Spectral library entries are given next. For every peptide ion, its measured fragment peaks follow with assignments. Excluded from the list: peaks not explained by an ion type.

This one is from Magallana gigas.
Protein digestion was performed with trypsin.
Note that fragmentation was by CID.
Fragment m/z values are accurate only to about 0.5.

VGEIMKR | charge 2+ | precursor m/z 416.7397
129.13: I = 26 a2+
157.14: I = 102 b2+
175.21: I = 202 y1+
274.35: I = 40 y4++
286.30: I = 104 b3+ or y2-NH3+
303.29: I = 95 y2+
329.80: I = 338 b6++ or y5-H2O++
338.75: I = 309 y5++
367.28: I = 999 y6++
399.31: I = 147 b4+
400.35: I = 32 b4+ 13C
407.98: I = 181 prec-H2O++
434.32: I = 417 y3+
547.54: I = 405 y4+
676.45: I = 204 y5+
733.54: I = 307 y6+
Confidence in the match: 99%

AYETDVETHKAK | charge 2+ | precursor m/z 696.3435
514.85: I = 754 y9++ or b9-H2O++
570.32: I = 733 y10-H2O++
579.55: I = 924 y10++
584.38: I = 635 y5+
623.43: I = 646 b11++
661.06: I = 691 y11++
713.45: I = 678 y6+
812.54: I = 976 y7+
927.47: I = 715 y8+
1028.52: I = 999 y9+
1029.50: I = 360 y9+ 13C
1174.51: I = 677 b10+
1245.51: I = 436 b11+
Confidence in the match: 99%